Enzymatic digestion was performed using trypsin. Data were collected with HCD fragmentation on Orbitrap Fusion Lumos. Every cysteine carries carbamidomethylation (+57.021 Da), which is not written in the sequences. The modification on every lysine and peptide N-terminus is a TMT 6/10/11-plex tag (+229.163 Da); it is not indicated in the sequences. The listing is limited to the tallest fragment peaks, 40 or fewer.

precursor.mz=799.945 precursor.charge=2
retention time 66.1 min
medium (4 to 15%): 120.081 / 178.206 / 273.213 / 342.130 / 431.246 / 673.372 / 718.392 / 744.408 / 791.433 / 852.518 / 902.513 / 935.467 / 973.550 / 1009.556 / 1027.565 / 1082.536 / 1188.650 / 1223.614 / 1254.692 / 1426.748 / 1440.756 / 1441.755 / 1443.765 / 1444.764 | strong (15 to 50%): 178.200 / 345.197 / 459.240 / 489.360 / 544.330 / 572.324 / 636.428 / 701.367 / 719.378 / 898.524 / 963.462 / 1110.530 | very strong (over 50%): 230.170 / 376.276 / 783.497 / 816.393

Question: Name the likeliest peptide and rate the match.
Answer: DNLEN(deam)FFIK
P(correct): 99%

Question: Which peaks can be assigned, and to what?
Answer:
imm(F): 120.08
intact tag: 230.17
b1: 345.20
y1: 376.28
a2: 431.25
b2: 459.24
y2: 489.36
a3: 544.33
b3: 572.32
y3: 636.43
a4: 673.37
b4: 701.37
y4: 783.50
p-17^2: 791.43
b5: 816.39
y5: 898.52
a6: 935.47
b6: 963.46
y6-18: 1009.56
y6: 1027.57
a7: 1082.54
b7: 1110.53
b8: 1223.61
y8: 1254.69

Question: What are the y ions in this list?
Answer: y1, y2, y3, y4, y5, y6 and y8.

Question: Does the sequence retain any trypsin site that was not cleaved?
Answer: None.